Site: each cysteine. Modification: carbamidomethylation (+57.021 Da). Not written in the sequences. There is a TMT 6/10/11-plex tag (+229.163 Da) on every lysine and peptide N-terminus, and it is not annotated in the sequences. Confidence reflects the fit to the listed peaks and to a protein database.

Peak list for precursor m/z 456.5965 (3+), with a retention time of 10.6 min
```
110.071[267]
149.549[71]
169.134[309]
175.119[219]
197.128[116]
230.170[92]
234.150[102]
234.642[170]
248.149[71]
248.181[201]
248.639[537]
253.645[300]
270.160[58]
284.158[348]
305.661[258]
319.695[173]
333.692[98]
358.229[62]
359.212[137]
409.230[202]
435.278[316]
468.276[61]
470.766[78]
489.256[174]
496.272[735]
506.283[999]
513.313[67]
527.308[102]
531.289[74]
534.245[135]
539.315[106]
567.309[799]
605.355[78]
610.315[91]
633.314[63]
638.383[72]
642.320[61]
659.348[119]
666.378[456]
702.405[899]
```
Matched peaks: 175.119 y1, 409.230 y3, 506.283 y4, 253.645 y4++, 605.355 y5, 702.405 y6, 359.212 b1, 496.272 b2, 248.639 b2++, 567.309 b3, 284.158 b3++, 666.378 b4, 333.692 b4++, 489.256 y4-NH3, 468.276 a2, 539.315 a3, 638.383 a4, 169.134 internal-VP-CO, 197.128 internal-VP, 110.071 imm H, 230.170 tag ion
Likeliest peptide: EHAVPVPPHR
Confidence: firm, 99%
Modified residues: only the fixed ones; Formula: C59[13C]4H99N18[15N]O15; Calculated mass: 1366.7673 Da; Precursor mass error: +0.3 ppm; Bond coverage: 8 of 9; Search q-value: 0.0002; Protein: Cilia- and flagella-associated protein 107 (CFAP107, Q8N1D5); Observed mass: 1366.768 Da

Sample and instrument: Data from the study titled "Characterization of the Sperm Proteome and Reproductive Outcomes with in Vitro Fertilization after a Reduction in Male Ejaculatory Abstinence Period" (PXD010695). The sample was sourced from Homo sapiens. Recorded for this sample: material: sperm from semen; clinical group: normal. For digestion, trypsin was used. The measurements used Orbitrap Fusion as the mass spectrometer and HCD for fragmentation.